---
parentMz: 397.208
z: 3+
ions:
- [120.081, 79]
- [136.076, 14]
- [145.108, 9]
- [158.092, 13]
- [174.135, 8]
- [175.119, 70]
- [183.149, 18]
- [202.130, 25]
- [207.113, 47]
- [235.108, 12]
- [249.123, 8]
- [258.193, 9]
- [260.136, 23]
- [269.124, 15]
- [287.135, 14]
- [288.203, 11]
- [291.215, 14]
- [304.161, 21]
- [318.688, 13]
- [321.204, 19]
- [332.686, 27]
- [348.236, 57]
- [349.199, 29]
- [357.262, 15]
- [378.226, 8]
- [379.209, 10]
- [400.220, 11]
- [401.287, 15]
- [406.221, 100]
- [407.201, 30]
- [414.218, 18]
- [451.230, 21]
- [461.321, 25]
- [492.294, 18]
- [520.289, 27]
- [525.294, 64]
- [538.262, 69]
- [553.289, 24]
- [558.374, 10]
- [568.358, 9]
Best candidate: [iTRAQ4plex]-GFGFVSFER, almost certain
PTMs: an iTRAQ 4-plex tag on the N-terminus
Theoretical neutral mass: 1188.6049 Da
Cleavages seen: 8 of 8
Neutral mass: 1188.602 Da
Order taken from the database: none
Explained peaks:
mz,ion
175.119,y1
304.161,y2
451.230,y3
538.262,y4
202.130,b1
349.199,b2
406.221,b3
553.289,b4
158.092,y1-NH3
287.135,y2-NH3
174.135,a1
321.204,a2
378.226,a3
525.294,a4
207.113,int(SF-CO)
235.108,int(SF)
120.081,imm F
145.108,tag ion

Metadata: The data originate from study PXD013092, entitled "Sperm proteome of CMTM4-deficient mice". Biological source: Mus musculus. The sample: material: sperm; itraq mix: Cmtm4 knockout and wild type. Digestion was done with trypsin. Instrument of acquisition: Q Exactive.